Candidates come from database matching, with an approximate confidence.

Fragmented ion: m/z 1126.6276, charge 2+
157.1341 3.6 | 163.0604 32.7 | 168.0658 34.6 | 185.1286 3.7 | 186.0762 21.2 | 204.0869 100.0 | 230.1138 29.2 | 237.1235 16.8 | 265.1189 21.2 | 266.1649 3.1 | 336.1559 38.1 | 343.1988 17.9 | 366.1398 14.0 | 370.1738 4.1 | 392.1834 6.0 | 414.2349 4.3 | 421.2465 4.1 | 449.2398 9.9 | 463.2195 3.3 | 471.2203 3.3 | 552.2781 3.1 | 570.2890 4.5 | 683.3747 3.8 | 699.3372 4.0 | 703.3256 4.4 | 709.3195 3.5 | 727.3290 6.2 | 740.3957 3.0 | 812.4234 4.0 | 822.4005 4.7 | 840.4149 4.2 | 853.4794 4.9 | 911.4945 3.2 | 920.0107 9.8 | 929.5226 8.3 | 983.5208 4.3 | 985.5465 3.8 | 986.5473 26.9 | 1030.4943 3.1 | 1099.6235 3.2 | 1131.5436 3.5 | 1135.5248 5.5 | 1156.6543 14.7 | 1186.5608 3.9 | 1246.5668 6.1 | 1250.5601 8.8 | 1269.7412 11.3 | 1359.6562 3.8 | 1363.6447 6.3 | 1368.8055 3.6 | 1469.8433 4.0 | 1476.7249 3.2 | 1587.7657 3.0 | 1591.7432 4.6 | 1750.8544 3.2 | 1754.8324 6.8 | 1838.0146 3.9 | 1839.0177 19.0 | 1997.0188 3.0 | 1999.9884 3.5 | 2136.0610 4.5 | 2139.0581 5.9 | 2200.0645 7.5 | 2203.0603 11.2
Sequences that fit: {"TQIAPGSQTVLGIGPGPADLIDK(+4)": "99%"}
Modified residues: a SILAC label on K23
Error: +2.0 ppm
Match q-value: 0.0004
Protein match: Peptidyl-tRNA hydrolase 2, mitochondrial (PTRH2, Q9Y3E5)
Residues: 149-171
Neutral mass: 2251.241 Da
Stretches of unproven order: T1-Q2, P5-Q8, P15-I21, D22-K23
Fragment ions:
m/z 230.1138: b2
m/z 266.1649: y2
m/z 343.1988: b3
m/z 370.1738: internal-PGSQ
m/z 414.2349: b4
m/z 471.2203: internal-PGSQT
m/z 570.2890: internal-PGSQTV
m/z 911.4945: y19-NH3(2+)
m/z 920.0107: y19(2+)
m/z 929.5226: y9
m/z 983.5208: b10
m/z 986.5473: y10
m/z 1099.6235: y11
m/z 1156.6543: y12
m/z 1269.7412: y13
m/z 1368.8055: y14
m/z 1469.8433: y15
m/z 1839.0177: y19

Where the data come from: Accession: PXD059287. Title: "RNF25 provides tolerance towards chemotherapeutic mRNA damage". Sample from Homo sapiens. Recorded for this sample: strain: HAP1; material: cells; dose: 5 µM; time: 4 hours; extract: diGly (ubiquitin remnant) peptide enrichment. Enzyme used for proteolysis: trypsin. Precursors were fragmented using HCD; instrument: Q Exactive Plus.